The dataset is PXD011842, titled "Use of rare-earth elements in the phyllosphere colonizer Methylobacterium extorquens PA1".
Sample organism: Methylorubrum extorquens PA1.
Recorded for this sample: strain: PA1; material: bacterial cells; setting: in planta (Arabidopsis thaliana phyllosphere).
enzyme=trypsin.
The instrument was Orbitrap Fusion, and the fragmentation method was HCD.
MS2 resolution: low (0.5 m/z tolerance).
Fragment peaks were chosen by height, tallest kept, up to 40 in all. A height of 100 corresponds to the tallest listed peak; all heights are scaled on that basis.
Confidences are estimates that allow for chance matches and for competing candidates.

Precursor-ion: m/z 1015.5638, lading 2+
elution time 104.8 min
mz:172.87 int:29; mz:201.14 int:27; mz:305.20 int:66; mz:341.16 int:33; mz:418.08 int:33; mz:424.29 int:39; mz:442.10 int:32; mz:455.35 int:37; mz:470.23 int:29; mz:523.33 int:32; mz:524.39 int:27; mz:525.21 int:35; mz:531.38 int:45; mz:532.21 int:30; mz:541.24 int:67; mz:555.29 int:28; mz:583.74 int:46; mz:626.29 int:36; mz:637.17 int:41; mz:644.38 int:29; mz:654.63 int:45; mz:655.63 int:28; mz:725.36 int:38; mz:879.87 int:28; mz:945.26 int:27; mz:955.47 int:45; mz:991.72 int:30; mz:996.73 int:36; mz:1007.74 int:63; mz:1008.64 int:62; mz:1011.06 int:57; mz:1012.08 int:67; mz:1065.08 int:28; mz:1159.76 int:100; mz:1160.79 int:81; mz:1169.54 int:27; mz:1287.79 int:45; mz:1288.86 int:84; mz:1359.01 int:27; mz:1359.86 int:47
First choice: TVTADALAGAGPFDLVLLSAK
Match confidence: high
Also possible: none close
Formula: C92H152N22O29
Calculated mass: 2029.1096 Da
Mass error: +1.7 ppm
Explained intensity: 31%
Backbone bonds with an ion: 5 of 20
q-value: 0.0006
Fragment assignments: {"305.20": "y3", "531.38": "y5", "1159.76": "y11", "1287.79": "y13", "201.14": "b2", "470.23": "b5-H2O", "541.24": "b6-H2O", "725.36": "b8-H2O", "644.38": "a7 or y13++", "1160.79": "y11 13C"}